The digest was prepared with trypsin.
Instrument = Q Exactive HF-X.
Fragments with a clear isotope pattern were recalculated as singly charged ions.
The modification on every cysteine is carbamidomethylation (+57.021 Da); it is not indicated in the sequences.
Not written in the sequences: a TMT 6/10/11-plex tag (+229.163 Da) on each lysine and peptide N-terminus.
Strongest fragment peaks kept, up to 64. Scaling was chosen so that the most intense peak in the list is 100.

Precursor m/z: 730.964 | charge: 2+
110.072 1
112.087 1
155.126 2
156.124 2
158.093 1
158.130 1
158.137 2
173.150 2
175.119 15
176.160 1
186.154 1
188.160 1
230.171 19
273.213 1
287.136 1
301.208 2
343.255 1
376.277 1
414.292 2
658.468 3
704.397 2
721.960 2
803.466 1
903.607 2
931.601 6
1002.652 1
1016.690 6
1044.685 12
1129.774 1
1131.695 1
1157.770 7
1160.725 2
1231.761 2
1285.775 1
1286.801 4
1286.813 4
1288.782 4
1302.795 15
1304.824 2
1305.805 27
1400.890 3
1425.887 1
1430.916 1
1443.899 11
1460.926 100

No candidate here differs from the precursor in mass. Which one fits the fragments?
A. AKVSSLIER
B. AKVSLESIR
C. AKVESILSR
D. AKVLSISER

Selected: A, AKVSSLIER. b and y ions that find a matching peak: 10 for A, 7 for B, 7 for C and 8 for D.

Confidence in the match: 0.99
Peaks accounted for: 112.09: Imm-R-NH3; 158.09: y1-NH3; 175.12: y1; 230.17: tag ion; 273.21: a1; 287.14: y2-NH3; 301.21: b1; 658.47: b2; 704.40: y6; 721.96: parent-H2O++; 803.47: y7; 903.61: a5; 931.60: b5; 1016.69: a6; 1044.69: b6; 1129.77: a7; 1157.77: b7; 1160.73: y8; 1286.81: b8; 1460.93: parent